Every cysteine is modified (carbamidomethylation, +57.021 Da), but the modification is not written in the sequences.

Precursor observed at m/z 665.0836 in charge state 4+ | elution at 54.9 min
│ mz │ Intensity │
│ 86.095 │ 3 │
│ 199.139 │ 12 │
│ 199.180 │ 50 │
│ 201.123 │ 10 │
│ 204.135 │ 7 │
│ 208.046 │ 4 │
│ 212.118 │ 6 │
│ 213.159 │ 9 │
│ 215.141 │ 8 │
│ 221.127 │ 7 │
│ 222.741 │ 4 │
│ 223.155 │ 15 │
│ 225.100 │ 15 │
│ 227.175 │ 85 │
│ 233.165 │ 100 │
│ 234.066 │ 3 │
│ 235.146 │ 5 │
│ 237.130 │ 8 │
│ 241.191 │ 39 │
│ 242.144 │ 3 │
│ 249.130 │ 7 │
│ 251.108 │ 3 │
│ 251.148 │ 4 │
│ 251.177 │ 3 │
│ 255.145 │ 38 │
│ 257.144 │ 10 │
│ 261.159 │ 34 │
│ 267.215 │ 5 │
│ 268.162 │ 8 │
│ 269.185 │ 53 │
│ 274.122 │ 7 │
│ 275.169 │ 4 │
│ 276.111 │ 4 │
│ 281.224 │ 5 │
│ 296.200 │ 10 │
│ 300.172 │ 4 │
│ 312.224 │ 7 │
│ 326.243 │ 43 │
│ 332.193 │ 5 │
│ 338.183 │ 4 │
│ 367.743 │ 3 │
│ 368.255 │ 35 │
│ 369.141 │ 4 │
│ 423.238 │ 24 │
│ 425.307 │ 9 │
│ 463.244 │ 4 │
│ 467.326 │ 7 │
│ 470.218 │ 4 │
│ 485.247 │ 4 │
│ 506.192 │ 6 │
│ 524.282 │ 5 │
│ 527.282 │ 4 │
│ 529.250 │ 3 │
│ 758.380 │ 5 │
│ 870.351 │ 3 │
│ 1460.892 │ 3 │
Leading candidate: not identified
Precursor neutral mass: 2656.305 Da

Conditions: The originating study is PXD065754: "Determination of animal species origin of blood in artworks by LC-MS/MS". The protein sample was treated with trypsin for digestion. Spectra were acquired on timsTOF HT.